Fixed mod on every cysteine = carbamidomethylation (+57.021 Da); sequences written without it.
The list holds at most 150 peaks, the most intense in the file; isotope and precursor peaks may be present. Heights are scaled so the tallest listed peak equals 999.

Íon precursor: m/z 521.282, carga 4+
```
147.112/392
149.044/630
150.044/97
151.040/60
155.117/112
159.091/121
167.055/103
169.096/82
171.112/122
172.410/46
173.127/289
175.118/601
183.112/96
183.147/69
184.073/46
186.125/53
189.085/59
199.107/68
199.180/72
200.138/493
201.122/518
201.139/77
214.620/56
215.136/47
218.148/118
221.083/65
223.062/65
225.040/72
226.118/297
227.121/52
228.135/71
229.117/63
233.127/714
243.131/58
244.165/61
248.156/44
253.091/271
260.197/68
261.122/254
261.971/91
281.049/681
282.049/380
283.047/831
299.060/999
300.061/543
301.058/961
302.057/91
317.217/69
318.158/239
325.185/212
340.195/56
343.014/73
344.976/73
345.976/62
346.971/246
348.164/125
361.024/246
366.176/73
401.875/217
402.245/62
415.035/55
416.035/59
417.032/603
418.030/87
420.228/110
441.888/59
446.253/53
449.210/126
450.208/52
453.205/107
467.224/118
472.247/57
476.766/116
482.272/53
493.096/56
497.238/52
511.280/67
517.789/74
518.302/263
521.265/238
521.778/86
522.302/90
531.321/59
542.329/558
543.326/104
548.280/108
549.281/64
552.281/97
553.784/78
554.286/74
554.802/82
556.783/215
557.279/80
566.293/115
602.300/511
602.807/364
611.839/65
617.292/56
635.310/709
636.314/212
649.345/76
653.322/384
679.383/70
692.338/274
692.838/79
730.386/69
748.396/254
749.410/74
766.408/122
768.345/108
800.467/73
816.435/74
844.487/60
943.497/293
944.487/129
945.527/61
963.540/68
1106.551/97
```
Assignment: HDLTVSLLPYTYHPQVAK
Estimated probability: 99%
Other candidates: none
Formula: C97H148N24O27
Calculated monoisotopic mass: 2081.0946 Da
Neutral mass: 2081.099 Da
Residues the ladder does not order: H1-D2, T11-Y12, P14-Q15
Assignments: [(147.11, "y1+"), (200.14, "y2-H2O+"), (201.12, "y2-NH3+"), (201.14, "y2-H2O+ isotope"), (218.15, "y2+"), (253.09, "b2+"), (317.22, "y3+"), (318.16, "b6-H2O++"), (325.19, "internal PQV"), (340.20, "y6++"), (348.16, "b3-H2O+"), (366.18, "b3+"), (401.88, "y10+++"), (449.21, "b4-H2O+"), (467.22, "b4+"), (472.25, "y8++"), (542.33, "y5+"), (548.28, "b5-H2O+"), (549.28, "b5-H2O+ isotope"), (553.78, "y9++"), (554.29, "y9++ isotope"), (566.29, "b5+"), (602.30, "y10++"), (602.81, "y10++ isotope"), (635.31, "b6-H2O+"), (636.31, "b6-H2O+ isotope"), (653.32, "b6+"), (679.38, "y6+"), (748.40, "b7-H2O+"), (766.41, "b7+"), (943.50, "y8+"), (1106.55, "y9+")]
Likely interfering peptide: HVLPAMFSEVYDR (3+, m/z 521.93): y1+ 175.12, y3+ 453.21, b5+ 518.30, b6+ 649.35, y6+ 768.35

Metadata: Sample source (organism): Trichoplax sp. H2. The protease used was trypsin. Run on Q Exactive, fragmented with HCD.